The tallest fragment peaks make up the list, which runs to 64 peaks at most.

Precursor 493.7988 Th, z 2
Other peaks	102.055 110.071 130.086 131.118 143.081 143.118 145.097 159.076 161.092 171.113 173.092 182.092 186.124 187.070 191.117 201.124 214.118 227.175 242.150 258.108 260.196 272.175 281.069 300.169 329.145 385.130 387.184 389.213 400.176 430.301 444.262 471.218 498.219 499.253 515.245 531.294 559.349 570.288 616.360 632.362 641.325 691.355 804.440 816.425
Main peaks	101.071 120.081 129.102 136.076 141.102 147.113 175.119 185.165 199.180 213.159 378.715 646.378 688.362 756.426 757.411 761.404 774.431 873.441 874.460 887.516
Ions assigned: 147.113: y1, 260.196: y2, 430.301: y4, 559.349: y5, 646.378: y6, 774.431: y7, 887.516: y8, 444.262: y8++, 213.159: b2, 129.102: y1-H2O, 130.086: y1-NH3, 756.426: y7-H2O, 757.411: y7-NH3, 378.715: y7-H2O++, 185.165: a2, 143.118: GL-CO internal, 159.076: EG-CO internal, 171.113: GL internal, 187.070: EG internal, 199.180: LI-CO internal, 227.175: LI internal, 242.150: LQ internal, 387.184: SEGL internal, 101.071: immonium Q, 102.055: immonium E
Call: VLQSEGLIK (prob. 0.99)
Mods: none; Formula: C44H79N11O14; Explained intensity: 63%; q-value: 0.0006; Neutral mass: 985.583 Da; Order not shown by the fragments: G6-L7

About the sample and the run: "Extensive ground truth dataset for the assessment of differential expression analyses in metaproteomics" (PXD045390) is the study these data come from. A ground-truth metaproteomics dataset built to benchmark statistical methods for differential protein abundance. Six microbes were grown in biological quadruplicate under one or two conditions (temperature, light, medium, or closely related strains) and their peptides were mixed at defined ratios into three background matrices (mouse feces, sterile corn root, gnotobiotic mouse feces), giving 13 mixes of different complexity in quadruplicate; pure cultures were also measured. Digest: trypsin. The fragmentation method was HCD, and the measurements were made on Orbitrap Exploris 480.